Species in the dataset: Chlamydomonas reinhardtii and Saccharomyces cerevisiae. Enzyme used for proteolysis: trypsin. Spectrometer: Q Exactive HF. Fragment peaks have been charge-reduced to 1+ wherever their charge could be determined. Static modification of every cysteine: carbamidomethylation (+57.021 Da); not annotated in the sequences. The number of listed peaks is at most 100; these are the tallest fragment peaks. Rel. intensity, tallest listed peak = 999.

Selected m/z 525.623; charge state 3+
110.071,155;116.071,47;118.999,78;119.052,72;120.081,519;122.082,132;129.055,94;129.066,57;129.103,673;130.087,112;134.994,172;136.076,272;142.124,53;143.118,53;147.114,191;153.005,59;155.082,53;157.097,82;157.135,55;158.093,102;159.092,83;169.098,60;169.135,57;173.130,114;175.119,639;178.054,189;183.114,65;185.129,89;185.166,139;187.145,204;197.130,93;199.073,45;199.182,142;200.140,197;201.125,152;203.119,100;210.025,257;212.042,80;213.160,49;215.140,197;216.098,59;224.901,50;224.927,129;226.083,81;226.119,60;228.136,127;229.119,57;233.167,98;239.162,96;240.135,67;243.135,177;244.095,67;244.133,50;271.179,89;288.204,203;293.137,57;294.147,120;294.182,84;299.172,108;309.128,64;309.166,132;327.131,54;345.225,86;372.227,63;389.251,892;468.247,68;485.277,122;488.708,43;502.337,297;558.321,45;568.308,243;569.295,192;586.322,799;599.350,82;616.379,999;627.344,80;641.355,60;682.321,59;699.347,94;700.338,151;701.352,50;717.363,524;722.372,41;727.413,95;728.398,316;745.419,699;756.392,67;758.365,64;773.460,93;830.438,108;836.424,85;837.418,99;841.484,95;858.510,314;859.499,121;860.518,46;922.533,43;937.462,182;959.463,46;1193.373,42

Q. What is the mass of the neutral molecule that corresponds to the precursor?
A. Mass (neutral) 1573.847 Da, computed as (m/z − 1.00728) × 3.

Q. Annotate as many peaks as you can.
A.
mz,ion
158.093,y1-17
175.119,y1
187.145,int. IT-28
197.130,int. IT-18
200.140,int. NI-28
215.140,int. IT
216.098,int. NT
226.083,int. EN-18
228.136,int. NI
243.135,b4(2+)
244.095,int. EN
271.179,y2-17
288.204,y2
372.227,y3-17
389.251,y3
468.247,b4-17
485.277,b4
502.337,y4
568.308,b5-18
569.295,b5-17
586.322,b5
599.350,y5-17
616.379,y5
699.347,b6-18
700.338,b6-17
717.363,b6
727.413,y6-18
728.398,y6-17
745.419,y6
830.438,b7
841.484,y7-17
858.510,y7

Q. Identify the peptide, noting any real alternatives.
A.
* KIENTMLENITLR	secure

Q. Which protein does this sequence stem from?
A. DNA-directed RNA polymerase II subunit RPB1 (RPO21, P04050, Saccharomyces cerevisiae), residues 1262 to 1274.

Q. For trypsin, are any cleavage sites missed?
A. Yes, 1: after K1.